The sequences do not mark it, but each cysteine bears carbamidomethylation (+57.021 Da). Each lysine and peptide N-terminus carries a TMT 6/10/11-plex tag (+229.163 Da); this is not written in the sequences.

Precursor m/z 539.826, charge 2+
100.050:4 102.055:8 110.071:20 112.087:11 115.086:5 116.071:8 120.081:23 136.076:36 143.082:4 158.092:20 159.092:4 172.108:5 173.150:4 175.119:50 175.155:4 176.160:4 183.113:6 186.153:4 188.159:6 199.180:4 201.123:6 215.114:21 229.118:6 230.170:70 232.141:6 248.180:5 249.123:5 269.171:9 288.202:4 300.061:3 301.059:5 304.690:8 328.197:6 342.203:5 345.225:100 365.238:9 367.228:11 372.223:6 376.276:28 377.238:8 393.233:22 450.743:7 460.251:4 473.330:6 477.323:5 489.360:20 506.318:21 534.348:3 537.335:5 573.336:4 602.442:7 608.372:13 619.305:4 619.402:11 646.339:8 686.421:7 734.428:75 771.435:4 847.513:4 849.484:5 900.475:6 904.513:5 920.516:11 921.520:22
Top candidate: YLLDIGR
Reliability: 0.99
Calculated mass: 1077.6385 Da
Intensity explained: 60%
Backbone bonds with an ion: 6 of 6
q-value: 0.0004
Observed mass: 1077.637 Da
Stretches of unproven order: none
Fragment matches:
175.119 y1
232.141 y2
345.225 y3
460.251 y4
573.336 y5
686.421 y6
393.233 b1
506.318 b2
619.402 b3
734.428 b4
847.513 b5
158.092 y1-NH3
215.114 y2-NH3
328.197 y3-NH3
365.238 a1
201.123 LD-CO internal
229.118 LD internal
342.203 LLD internal
112.087 imm(R-NH3)
136.076 imm(Y)
230.170 tag ion
Further peaks fit a co-eluting peptide: HLGAYELLLK (3+), giving y1 376.276, y2 489.360, b3 537.335, y3 602.442, b4 608.372, b5 771.435, b6 900.475

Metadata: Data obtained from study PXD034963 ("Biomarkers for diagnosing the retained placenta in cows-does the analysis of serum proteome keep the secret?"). This sample is of Bos taurus origin. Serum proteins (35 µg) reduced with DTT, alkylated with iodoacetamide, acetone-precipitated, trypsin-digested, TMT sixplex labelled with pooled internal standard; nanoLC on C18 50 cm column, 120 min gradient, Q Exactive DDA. The peptides come from proteins digested with trypsin. Spectra from Q Exactive.